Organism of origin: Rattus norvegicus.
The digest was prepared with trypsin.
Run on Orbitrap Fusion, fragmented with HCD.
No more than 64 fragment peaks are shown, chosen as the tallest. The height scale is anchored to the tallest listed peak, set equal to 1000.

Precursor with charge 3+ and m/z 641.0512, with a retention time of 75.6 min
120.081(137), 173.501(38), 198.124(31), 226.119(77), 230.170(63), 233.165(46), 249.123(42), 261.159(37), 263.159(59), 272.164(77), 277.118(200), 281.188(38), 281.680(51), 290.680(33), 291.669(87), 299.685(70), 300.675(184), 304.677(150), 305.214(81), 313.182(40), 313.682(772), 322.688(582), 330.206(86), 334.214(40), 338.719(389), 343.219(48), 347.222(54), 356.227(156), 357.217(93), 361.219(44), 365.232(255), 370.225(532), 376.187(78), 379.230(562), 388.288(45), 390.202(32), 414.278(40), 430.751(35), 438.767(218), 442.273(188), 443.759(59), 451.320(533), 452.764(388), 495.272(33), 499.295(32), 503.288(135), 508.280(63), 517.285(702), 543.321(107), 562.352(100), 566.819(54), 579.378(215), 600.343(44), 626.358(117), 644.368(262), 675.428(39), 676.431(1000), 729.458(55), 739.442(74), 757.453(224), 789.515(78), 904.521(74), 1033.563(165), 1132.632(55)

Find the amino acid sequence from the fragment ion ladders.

The precursor at m/z 641.0512, charge 3+, has a neutral mass of 1920.132 Da.

In the y series, reading runs from the C-terminus and begins at water plus a proton (19.018):
y1 451.320: +432.302 = K(+304.21)
y2 579.378: +128.058 = Q
y3 676.431: +97.053 = P
y4 789.515: +113.084 = L/I
Last y ion to whole peptide (MH+): 1131.62 = a stretch that the mass alone does not identify

Reading from the N-terminal end, the b series starts at a proton (1.007):
b1 442.273: +441.266 = H with the terminal +304.21
b2 543.321: +101.048 = T
b3 644.368: +101.047 = T
b4 757.453: +113.085 = L/I
b5 904.521: +147.068 = F
b6 1033.563: +129.042 = E
b7 1132.632: +99.069 = V

The match is (tmtpro)-HTTIFEVLPQK(tmtpro) (calculated mass 1920.133 Da). The mass differences alone cannot distinguish L from I.

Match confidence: 0.99
Peak assignments: y1 +K(tmtpro) (451.320); y2 +Q (579.378); y3 +P (676.431); y3(2+) (338.719); y4 +L (789.515); b1 +(tmtpro)-H (442.273); b2 +T (543.321); b2(2+) (272.164); b3 +T (644.368); b3(2+) (322.688); b4 +I (757.453); b4(2+) (379.230); b5 +F (904.521); b5(2+) (452.764); b6 +E (1033.563); b6(2+) (517.285); b7 +V (1132.632); b7(2+) (566.819); y2-17 (562.352); y2-17(2+) (281.680); y3-17(2+) (330.206); b2-18(2+) (263.159); b3-18 (626.358); b3-18(2+) (313.682); b4-18 (739.442); b4-18(2+) (370.225); b5-18(2+) (443.759); b6-18(2+) (508.280); a1 (414.278); a4 (729.458); int PQ-28 (198.124); int PQ (226.119); int IF-28 (233.165); int FE-28 (249.123); int IF (261.159); int FE (277.118); int FEV (376.187); int IFE (390.202); F immonium (120.081); tag ion (305.214)